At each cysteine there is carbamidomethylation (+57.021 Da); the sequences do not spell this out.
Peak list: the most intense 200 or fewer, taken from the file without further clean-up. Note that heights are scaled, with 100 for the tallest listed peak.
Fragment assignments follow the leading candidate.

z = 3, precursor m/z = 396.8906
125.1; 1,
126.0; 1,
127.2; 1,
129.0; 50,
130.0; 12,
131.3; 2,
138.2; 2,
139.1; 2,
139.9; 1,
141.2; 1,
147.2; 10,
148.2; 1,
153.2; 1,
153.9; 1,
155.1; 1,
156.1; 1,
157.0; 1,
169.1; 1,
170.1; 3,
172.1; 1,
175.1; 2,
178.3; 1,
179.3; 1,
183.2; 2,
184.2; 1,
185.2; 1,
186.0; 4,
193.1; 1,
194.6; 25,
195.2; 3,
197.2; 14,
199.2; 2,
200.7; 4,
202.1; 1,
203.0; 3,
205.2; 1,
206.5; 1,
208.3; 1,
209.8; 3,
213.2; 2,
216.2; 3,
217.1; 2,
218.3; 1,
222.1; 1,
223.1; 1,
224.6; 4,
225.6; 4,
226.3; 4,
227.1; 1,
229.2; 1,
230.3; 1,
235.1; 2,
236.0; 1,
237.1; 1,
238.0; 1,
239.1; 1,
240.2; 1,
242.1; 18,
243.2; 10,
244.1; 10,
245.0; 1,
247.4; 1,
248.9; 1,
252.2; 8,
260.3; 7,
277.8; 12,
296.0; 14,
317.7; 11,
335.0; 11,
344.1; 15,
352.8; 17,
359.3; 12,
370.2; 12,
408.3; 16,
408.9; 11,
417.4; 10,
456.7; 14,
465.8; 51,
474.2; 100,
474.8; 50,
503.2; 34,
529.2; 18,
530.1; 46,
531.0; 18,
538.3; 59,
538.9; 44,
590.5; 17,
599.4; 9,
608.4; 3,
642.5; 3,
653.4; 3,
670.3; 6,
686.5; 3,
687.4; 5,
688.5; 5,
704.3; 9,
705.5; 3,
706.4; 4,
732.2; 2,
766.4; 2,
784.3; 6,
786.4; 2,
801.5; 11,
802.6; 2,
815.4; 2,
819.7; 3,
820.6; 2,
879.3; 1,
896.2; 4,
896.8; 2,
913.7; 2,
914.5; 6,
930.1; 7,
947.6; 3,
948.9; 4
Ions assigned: 147.2 is y1 +K | 194.6 is y3(2+) +LK | 503.2 is y4 +D | 252.2 is y4(2+) | 590.5 is y5 +S | 296.0 is y5(2+) | 704.3 is y6 +N | 352.8 is y6(2+) | 417.4 is y7(2+) +E | 947.6 is y8 +N | 474.2 is y8(2+) | 538.3 is y9(2+) +K | 359.3 is y9(3+) | 242.1 is b2 +LK | 599.4 is b5 +NEN | 801.5 is b7 +SD | 914.5 is b8 +L | 129.0 is y1-H2O | 408.3 is y7-H2O(2+) | 335.0 is b6-H2O(2+) | 705.5 is y6 13C | 802.6 is b7 13C
Peptide matches:
#1 LKNENSDLKK, probability 0.99
PTMs: none
Calculated mass: 1187.6510 Da
Share of listed intensity explained: 47%
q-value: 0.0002
Protein: Uncharacterized membrane protein YttA (yttA, Q795Q5)
Measured neutral mass: 1187.650 Da
Stretches of unproven order: none

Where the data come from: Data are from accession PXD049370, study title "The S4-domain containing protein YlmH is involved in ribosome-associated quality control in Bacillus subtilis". Species sampled: Bacillus subtilis subsp. subtilis str. 168. Sample details: strain: 168; material: cells; medium: LB; extract: anti-FLAG affinity pull-down, in-gel tryptic digest. The sample was digested using trypsin. Tandem mass spectra were obtained on Q Exactive Plus. Fragment masses are of low resolution, good to about 0.5 m/z.